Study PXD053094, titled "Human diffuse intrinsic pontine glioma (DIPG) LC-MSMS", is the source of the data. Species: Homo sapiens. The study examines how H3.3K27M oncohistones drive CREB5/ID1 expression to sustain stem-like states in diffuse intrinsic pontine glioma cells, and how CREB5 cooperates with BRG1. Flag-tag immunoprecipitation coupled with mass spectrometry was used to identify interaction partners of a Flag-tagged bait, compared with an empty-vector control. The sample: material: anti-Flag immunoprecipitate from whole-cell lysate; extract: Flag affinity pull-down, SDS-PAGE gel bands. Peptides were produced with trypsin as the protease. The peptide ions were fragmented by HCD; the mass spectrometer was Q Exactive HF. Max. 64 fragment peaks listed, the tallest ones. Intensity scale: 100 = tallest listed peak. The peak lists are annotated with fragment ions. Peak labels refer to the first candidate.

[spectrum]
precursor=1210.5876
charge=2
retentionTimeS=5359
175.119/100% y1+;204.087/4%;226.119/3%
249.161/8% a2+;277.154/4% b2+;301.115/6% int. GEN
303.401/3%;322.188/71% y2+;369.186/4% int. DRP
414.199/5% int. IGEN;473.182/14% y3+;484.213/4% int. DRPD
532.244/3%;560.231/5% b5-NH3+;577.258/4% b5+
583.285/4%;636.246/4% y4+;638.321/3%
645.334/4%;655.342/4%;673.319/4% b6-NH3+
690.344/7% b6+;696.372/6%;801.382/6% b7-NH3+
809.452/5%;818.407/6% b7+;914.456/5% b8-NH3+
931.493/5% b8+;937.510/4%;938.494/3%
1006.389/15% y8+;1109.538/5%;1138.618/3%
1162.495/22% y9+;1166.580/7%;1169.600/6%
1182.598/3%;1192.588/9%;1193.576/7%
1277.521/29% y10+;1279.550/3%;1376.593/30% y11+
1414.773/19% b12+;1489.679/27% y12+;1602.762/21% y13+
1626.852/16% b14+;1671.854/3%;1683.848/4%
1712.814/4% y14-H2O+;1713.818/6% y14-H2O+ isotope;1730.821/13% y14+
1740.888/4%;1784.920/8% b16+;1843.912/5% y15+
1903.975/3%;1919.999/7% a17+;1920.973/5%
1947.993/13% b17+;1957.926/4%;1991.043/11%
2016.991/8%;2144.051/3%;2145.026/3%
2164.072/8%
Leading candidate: YIGENLQLLVDRPDGTYC(triox)FR 90%
PTMs: trioxidation on C18
Monoisotopic mass: 2419.1478 Da
Error: +5.3 ppm
Bond coverage: 14 of 19
Protein's organism: Homo sapiens